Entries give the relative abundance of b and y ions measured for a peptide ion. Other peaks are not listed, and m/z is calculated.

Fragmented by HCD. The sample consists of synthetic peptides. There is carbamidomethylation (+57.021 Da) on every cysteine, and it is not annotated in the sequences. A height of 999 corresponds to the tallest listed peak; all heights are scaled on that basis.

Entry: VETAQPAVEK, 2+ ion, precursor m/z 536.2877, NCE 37
543.314 999 y5
229.118 480 b2
843.457 240 y8
276.155 160 y2
375.224 160 y3
742.409 90 y7
147.113 70 y1
330.166 70 b3
446.261 70 y4
671.372 50 y6
972.500 50 y9
697.352 20 b7

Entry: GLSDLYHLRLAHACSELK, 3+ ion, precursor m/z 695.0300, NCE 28
956.989 999 y16++
799.417 449 y13++
717.885 347 y12++
913.473 336 y15++
912.446 306 b16++
855.959 245 y14++
260.197 235 y2
171.113 194 b2
649.356 143 y11++
147.113 122 y1
373.172 102 b4
844.398 102 y7
968.989 102 b17++
707.339 92 y6
422.703 71 y7++
528.285 71 b9++
592.814 71 y10++
258.145 61 b3
620.346 61 b11++
688.875 61 b12++
486.256 51 b5
584.827 51 b10++
636.302 51 y5
899.462 41 b8
1239.684 41 b11
724.394 31 b13++
786.378 31 b7
804.409 31 b14++
847.925 31 b15++
915.435 31 y8
1028.519 31 y9
476.271 10 y4

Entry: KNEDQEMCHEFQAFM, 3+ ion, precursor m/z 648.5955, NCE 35
150.058 999 y1
651.248 829 b10++
788.811 451 b12++
724.782 414 b11++
297.127 390 y2
824.330 244 b13++
586.727 183 b9++
487.215 171 b4
744.316 85 b6
875.356 85 b7
1035.387 85 b8
372.188 73 b3
615.273 61 b5
1172.446 61 b9

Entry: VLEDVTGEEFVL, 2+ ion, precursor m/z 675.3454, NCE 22
1119.520 999 b10
972.452 619 b9
132.102 290 y1
1218.589 270 b11
231.170 170 y2
556.298 130 b5
794.393 130 y7
213.160 120 b2
657.345 110 b6
843.409 110 b8

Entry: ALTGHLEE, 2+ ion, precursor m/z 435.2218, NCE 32
685.315 999 y6
185.128 519 b2
527.246 410 y4
148.060 360 y1
584.267 220 y5
480.257 90 b5
798.399 70 y7
390.187 60 y3
593.341 50 b6
722.383 50 b7
277.103 30 y2
286.176 30 b3
343.161 20 y6++
399.703 20 y7++

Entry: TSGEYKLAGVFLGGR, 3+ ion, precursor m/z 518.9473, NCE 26
683.878 999 y13++
549.314 629 y5
289.162 599 y3
402.246 490 y4
727.394 380 y14++
189.087 280 b2
705.404 230 y7
907.452 230 b9
1006.520 220 b10
275.161 190 y5++
590.846 170 y11++
776.441 170 y8
889.525 120 y9
1153.589 70 b11
655.367 60 y12++
503.764 50 b10++
509.314 50 y10++
648.383 50 y6
662.351 50 b13++
201.627 40 y4++
375.151 40 b4
779.393 40 b7
850.430 40 b8
454.230 30 b9++
538.214 30 b5
666.309 30 b6
175.119 20 y1
232.140 20 y2
324.695 20 y6++
577.298 20 b11++
1017.620 20 y10
246.108 10 b3
425.719 10 b8++

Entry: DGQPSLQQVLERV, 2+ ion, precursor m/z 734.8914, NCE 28
584.838 999 y10++
1168.668 440 y10
301.114 310 b3
516.314 150 y4
871.500 140 y7
743.441 100 y6
403.230 80 y3
274.187 70 y2
615.382 70 y5
1071.616 70 y9
173.056 60 b2
984.584 60 y8
598.283 40 b6
676.352 40 b12++
953.469 30 b9
398.167 20 b4
485.199 20 b5
648.867 20 y11++
854.400 20 b8
677.378 10 y12++

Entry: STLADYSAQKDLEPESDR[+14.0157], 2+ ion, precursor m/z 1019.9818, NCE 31
617.289 999 y5
776.368 619 y13++
974.443 619 y8
1102.537 519 y9
1388.665 460 y12
859.416 390 y7
1230.596 360 y10
1301.633 350 y11
189.135 310 y1
869.400 290 y15++
746.332 280 y6
833.881 270 y14++
925.942 270 y16++
1422.675 230 b13
488.235 200 b5
1180.548 170 b11
302.171 160 b3
391.194 150 y3
1551.729 150 y13
1666.755 140 y14
694.836 130 y12++
651.298 110 b6
1293.632 110 b12
373.208 100 b4
976.466 60 y17++
189.087 50 b2
1850.829 40 b17
824.889 30 b15++

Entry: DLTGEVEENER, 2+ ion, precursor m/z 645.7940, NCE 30
961.422 999 y8
775.358 799 y6
676.290 719 y5
1062.470 649 y9
229.118 470 b2
904.401 270 y7
547.247 260 y4
330.166 160 b3
418.204 120 y3
175.119 110 y1
387.187 100 b4
516.230 100 b5
531.739 100 y9++
304.162 30 y2
388.183 30 y6++
615.298 30 b6
481.215 10 y8++

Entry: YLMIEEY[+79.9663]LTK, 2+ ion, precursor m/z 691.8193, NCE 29
1106.484 999 y8
277.155 749 b2
975.443 749 y7
862.359 320 y6
147.113 210 y1
408.195 180 b3
733.317 170 y5
604.274 70 y4
1219.568 70 y9